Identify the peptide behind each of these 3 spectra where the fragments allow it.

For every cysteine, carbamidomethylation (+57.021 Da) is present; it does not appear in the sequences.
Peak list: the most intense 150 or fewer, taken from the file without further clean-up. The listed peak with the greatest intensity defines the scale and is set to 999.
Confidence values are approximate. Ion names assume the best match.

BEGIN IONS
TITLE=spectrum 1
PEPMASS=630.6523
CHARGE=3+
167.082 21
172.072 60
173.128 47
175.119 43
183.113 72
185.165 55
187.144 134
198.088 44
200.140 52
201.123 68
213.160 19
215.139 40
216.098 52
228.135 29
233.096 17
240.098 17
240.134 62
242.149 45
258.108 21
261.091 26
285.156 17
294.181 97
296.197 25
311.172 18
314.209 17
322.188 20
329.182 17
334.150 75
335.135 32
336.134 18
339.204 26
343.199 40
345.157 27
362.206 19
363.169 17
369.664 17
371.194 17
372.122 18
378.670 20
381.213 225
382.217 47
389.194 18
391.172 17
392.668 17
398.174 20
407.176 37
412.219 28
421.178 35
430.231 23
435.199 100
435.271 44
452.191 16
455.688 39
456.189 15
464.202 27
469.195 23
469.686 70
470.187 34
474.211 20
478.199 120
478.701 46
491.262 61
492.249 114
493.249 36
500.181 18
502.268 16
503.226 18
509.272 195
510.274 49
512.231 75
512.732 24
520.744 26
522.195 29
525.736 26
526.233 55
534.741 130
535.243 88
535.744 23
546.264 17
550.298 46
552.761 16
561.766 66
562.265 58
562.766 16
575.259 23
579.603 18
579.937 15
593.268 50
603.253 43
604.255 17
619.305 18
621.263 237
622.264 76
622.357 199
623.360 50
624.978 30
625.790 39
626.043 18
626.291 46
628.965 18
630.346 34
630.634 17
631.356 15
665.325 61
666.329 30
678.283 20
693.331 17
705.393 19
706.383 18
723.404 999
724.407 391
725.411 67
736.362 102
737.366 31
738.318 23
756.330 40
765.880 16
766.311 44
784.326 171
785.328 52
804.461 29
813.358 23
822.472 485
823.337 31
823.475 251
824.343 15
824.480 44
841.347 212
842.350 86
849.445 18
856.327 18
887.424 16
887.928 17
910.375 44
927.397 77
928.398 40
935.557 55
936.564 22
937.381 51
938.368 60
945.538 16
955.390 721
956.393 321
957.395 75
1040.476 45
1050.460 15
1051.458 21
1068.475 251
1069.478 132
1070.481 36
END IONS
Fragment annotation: no assignments
Assignment: unassigned

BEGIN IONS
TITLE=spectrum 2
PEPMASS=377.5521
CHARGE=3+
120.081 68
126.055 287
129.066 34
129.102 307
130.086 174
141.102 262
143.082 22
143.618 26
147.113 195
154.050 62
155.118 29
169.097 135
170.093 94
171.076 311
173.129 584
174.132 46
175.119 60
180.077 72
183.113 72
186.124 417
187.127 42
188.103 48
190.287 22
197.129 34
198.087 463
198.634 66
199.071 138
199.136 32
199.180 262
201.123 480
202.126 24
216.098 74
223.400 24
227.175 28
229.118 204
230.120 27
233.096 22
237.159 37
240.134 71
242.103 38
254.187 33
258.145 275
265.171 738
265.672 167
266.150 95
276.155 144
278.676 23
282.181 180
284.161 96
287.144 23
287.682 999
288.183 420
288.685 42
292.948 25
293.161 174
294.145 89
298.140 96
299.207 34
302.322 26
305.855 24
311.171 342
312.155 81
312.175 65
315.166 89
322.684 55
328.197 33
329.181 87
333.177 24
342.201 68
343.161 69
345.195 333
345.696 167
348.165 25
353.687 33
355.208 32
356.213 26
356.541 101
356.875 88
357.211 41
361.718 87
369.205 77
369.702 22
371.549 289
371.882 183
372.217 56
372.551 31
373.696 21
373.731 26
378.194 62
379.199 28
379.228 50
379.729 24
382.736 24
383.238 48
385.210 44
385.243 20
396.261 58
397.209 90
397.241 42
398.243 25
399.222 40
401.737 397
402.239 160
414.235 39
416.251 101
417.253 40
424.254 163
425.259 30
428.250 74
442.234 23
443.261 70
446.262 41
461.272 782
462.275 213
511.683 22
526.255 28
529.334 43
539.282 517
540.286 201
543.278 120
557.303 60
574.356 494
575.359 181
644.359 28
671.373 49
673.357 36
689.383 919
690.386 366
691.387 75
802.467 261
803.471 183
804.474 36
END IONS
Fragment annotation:
  129.102 y1-H2O
  130.086 y1-NH3
  147.113 y1
  173.129 a2
  174.132 a2 13C
  183.113 b2-H2O
  188.103 internal-SQ-CO
  198.087 internal-SQ-H2O
  201.123 b2
  202.126 b2 13C
  216.098 internal-SQ
  229.118 internal-LD
  230.120 internal-LD 13C
  258.145 y2-H2O
  276.155 y2
  278.676 y5-H2O++
  287.682 y5++
  288.183 y5++ 13C
  288.685 y5++ 13C2
  299.207 internal-AVK
  311.171 b3-H2O
  312.155 b3-NH3
  312.175 b3-H2O 13C
  329.181 b3
  345.195 y6++
  345.696 y6++ 13C
  357.211 internal-VKE
  371.549 prec-H2O+++
  371.882 prec-H2O+++ 13C
  372.217 prec-H2O+++ 13C2
  372.551 prec-H2O+++ 13C3
  399.222 internal-LDAV
  401.737 y7++
  402.239 y7++ 13C
  414.235 internal-DAVK
  424.254 b4-H2O
  425.259 b4-H2O 13C
  428.250 b8++
  539.282 b5-H2O
  540.286 b5-H2O 13C
  574.356 y5
  575.359 y5 13C
  671.373 y6-H2O
  689.383 y6
  690.386 y6 13C
  691.387 y6 13C2
  802.467 y7
  803.471 y7 13C
  804.474 y7 13C2
Assignment: LSQLDAVKEK (confidence 55%)

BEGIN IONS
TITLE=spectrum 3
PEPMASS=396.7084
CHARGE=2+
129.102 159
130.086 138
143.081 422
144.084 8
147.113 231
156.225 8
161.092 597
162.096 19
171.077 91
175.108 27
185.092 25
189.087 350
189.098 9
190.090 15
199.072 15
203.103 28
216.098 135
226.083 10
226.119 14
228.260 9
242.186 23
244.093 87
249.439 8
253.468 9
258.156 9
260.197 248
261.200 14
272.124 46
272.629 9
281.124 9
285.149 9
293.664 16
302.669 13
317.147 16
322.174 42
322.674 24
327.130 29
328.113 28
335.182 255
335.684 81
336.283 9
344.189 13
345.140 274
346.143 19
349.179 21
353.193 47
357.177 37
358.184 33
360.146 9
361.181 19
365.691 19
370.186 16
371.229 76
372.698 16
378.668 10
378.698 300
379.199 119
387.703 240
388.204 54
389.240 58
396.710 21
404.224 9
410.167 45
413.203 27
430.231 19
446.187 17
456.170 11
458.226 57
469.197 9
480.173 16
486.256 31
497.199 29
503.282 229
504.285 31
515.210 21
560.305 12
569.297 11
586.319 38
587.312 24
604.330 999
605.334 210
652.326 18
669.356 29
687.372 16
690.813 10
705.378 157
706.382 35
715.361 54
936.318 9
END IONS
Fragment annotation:
  129.102 y1-H2O
  130.086 y1-NH3
  147.113 y1
  161.092 a2
  162.096 a2 13C
  171.077 b2-H2O
  175.108 internal-TT-CO
  185.092 internal-TT-H2O
  189.087 b2
  190.090 b2 13C
  203.103 internal-TT
  216.098 internal-TN
  226.083 internal-NE-H2O
  242.186 y2-H2O
  244.093 internal-NE
  260.197 y2
  261.200 y2 13C
  272.124 b3-H2O
  293.664 y5-H2O++
  302.669 y5++
  317.147 internal-TTN
  327.130 internal-TNE-H2O
  344.189 y6-H2O++
  345.140 internal-TNE
  346.143 internal-TNE 13C
  353.193 y6++
  357.177 internal-NEL
  371.229 y3-H2O
  387.703 prec-H2O++
  388.204 prec-H2O++ 13C
  389.240 y3
  396.710 prec++
  446.187 internal-TTNE
  458.226 internal-TNEL
  486.256 y4-NH3
  503.282 y4
  504.285 y4 13C
  515.210 b5-H2O
  586.319 y5-H2O
  604.330 y5
  605.334 y5 13C
  687.372 y6-H2O
  705.378 y6
  706.382 y6 13C
Assignment: STTNELK (confidence 95%)
Monoisotopic mass: 791.4025 Da
Explained intensity: 73%
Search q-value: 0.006
Order not shown by the fragments: none

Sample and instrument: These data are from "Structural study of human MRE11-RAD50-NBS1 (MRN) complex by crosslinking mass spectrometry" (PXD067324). The biological source of the sample is Homo sapiens. Crosslinking mass spectrometry of purified recombinant human MRE11-RAD50-NBS1 (MRN) complex bound to DNA in the presence of ATM, to support cryo-EM structural models of DNA end sensing. One crosslinked gel sample was injected twice with two stepped collision energy settings. Sample conditions: material: purified recombinant MRN complex with ATM and DNA; strain: Expi293F (expression host); treatment: BS3 crosslinking with 80 bp dsDNA, ATP and ATM; extract: in-gel trypsin digest. Enzyme: trypsin. The experiment used Orbitrap Exploris 480 as its mass spectrometer. These are deconvoluted peaks, so an ion of higher charge, the precursor included, can appear at its 1+ m/z.